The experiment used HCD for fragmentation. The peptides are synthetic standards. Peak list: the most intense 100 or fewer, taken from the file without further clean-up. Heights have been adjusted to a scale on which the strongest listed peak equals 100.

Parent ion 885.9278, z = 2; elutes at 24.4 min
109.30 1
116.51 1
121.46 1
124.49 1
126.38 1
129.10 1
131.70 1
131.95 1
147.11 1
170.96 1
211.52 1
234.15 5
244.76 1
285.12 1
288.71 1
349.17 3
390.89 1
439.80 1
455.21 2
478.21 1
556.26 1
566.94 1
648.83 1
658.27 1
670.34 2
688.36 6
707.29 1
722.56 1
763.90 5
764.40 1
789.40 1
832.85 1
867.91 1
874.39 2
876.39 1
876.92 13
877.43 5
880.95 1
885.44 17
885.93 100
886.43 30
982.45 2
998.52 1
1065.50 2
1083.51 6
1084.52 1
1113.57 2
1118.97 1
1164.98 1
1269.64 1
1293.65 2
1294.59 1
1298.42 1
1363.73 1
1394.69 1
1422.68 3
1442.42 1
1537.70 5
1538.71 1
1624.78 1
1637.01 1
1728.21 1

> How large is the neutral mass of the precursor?
(m/z − 1.00728) × 2 = 1769.841 Da.

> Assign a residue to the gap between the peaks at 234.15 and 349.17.
They sit 115.02 apart, and that matches aspartate (D) (residue mass 115.03).

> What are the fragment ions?
147.11: y1 +K; 234.15: y2 +S; 349.17: y3 +D; 478.21: y4 +E; 688.36: y6 +PL; 789.40: y7 +T; 1113.57: y10 +PQV; 763.90: y13²⁺ +QER; 658.27: b5; 982.45: b8 +PQV; 1083.51: b9 +T; 1293.65: b11 +PL; 1422.68: b12 +E; 1537.70: b13 +D; 129.10: y1-H2O; 670.34: y6-H2O; 998.52: y9-H2O; 1624.78: y14-NH3; 1065.50: b9-H2O; 1394.69: a12; 876.92: parent-H2O²⁺; 885.93: parent²⁺; 455.21: int(PLED); 764.40: y13²⁺ isotope; 877.43: parent-H2O²⁺ isotope; 886.43: parent²⁺ isotope; 1084.52: b9 isotope; 1538.71: b13 isotope

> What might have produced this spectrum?
EDQERPQVTPLEDSK, 99%